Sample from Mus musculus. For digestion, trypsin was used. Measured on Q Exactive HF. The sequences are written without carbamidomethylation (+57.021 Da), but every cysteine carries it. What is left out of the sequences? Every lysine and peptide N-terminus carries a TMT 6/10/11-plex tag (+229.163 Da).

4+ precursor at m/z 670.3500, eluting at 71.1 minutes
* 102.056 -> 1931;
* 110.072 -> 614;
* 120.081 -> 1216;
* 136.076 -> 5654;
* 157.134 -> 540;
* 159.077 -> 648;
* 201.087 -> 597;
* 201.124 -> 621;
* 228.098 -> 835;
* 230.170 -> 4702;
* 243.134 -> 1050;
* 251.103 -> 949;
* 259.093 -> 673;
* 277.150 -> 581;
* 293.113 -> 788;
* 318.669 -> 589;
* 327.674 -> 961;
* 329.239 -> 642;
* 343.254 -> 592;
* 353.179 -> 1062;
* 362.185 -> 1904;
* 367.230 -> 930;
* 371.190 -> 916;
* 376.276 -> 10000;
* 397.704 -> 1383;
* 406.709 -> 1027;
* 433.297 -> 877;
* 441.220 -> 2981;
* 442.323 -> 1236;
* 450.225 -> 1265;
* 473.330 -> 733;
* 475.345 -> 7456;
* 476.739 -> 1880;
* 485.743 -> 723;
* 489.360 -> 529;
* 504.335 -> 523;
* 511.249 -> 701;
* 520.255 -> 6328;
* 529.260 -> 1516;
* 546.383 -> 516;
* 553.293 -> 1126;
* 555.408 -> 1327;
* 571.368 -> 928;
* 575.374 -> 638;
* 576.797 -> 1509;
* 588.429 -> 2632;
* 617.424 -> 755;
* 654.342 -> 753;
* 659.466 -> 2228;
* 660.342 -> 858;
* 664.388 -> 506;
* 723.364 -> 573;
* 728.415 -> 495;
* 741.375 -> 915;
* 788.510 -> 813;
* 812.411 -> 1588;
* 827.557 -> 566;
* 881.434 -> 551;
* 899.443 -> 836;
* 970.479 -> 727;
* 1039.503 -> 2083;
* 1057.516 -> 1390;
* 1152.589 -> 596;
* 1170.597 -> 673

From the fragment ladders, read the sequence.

The precursor is at m/z 670.3500, its charge is 4+, and its neutral mass is 2677.371 Da.

y ladder (C-terminus first), start = water + proton (19.018):
y1 376.276: +357.258 = K(+229.16)
y2 475.345: +99.069 = V
y3 588.429: +113.084 = L/I
y4 659.466: +71.037 = A
y5 788.510: +129.044 = E
Last y -> MH+ (whole peptide): 1889.87 = an unassigned stretch

b series, reading in from the N-terminus, initial value a proton (1.007):
b1 367.230: +366.223 = H with the terminal +229.16
b? 553.293: +186.063 = a gap, perhaps W, or A + D, or E + G
b? 654.342: +101.049 = T
b? 741.375: +87.033 = S
b? 812.411: +71.036 = A
b? 899.443: +87.032 = S
b? 970.479: +71.036 = A
b? 1057.516: +87.037 = S
b? 1170.597: +113.081 = L/I

Joining the ladders at b 1170.597 and y 788.510: 720.28 = an unassigned stretch

Sequence with mass gaps: H<186.063>TSASASL<720.28>EALVK. L = Leu or Ile.

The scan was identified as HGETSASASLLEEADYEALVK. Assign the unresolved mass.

Gap 186.063 -> GE (186.064)
Gap 720.28 -> LEEADY (720.297)
Peptide mass: 2677.385 Da (calculated).

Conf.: 90%
Fragment matches:
376.276 y1
475.345 y2
588.429 y3
659.466 y4
788.510 y5
367.230 b1
553.293 b3
277.150 b3^2
654.342 b4
327.674 b4^2
741.375 b5
371.190 b5^2
812.411 b6
406.709 b6^2
899.443 b7
450.225 b7^2
970.479 b8
485.743 b8^2
1057.516 b9
529.260 b9^2
1170.597 b10
318.669 b4-H2O^2
723.364 b5-H2O
362.185 b5-H2O^2
397.704 b6-H2O^2
881.434 b7-H2O
441.220 b7-H2O^2
476.739 b8-H2O^2
1039.503 b9-H2O
520.255 b9-H2O^2
1152.589 b10-H2O
576.797 b10-H2O^2
159.077 int(SA)
201.087 int(EA)
201.124 int(SL)
243.134 int(LE)
259.093 int(EE)
293.113 int(YE)
102.056 imm. E
110.072 imm. H
136.076 imm. Y
230.170 cleaved tag